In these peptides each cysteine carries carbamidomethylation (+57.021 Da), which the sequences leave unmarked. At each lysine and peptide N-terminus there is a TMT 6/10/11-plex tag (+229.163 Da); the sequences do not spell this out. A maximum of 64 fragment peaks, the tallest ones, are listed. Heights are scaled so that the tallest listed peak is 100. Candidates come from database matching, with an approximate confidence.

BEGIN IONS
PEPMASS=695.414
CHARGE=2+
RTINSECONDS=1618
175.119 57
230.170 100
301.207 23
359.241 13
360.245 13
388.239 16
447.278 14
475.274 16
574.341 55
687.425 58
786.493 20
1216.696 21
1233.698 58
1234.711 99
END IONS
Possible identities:
1) ASSVLVSGTAIR: 0.99
Modified residues: only the fixed ones; Formula: C57[13C]4H109N16[15N]O19; Calculated mass: 1388.8190 Da; Matched intensity: 68%; Bond coverage: 8 of 11; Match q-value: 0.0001; Protein: Fumarylacetoacetase isoform X1 (fah, A0AC58FY41); Order taken from the database: S7-T9, A10-I11
Fragment assignments:
175.119	y1
359.241	y3
301.207	b1
388.239	b2
475.274	b3
574.341	b4
687.425	b5
786.493	b6
360.245	a2
447.278	a3
230.170	tag ion

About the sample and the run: The sample was prepared from Danio rerio. Experimental condition: material: liver; time: 21 days exposure. Cleaved with trypsin. MS instrument: Q Exactive.